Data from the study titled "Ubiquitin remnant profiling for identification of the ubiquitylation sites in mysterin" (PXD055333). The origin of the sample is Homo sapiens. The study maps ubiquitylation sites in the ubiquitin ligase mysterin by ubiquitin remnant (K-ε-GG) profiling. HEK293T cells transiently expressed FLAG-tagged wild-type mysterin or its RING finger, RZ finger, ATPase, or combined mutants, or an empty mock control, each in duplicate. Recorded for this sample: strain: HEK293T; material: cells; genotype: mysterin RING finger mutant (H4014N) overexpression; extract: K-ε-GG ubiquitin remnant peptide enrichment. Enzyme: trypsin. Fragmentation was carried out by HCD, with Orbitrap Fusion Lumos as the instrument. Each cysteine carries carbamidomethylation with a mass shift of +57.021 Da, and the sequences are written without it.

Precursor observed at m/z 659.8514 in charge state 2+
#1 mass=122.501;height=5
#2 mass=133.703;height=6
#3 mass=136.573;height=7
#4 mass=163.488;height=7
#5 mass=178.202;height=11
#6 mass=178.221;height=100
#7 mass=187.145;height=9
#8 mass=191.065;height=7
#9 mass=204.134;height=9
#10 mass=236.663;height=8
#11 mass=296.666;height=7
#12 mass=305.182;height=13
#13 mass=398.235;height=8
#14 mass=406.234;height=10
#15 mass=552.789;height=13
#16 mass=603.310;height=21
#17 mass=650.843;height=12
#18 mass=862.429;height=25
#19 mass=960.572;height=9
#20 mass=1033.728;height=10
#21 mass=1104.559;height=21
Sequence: LTK(+114.04)DNNLTTGK (very strong, 99%)
Mods: a diglycine remnant of ubiquitin on K3
Elemental formula: C54H95N17O21
Calculated monoisotopic mass: 1317.6888 Da
Explained intensity: 41%
Bonds covered: 6 of 10
Protein match: CTP synthase 1 (CTPS1, P17812)
Location: 82-92
Measured neutral mass: 1317.688 Da
Order not shown by the fragments: D4-L7, G10-K11
Ions assigned:
187.15 → a2+
204.13 → y2+
305.18 → y3+
406.23 → y4+
552.79 → y9++
603.31 → y10++
650.84 → precursor-H2O++
862.43 → y8+
1104.56 → y9+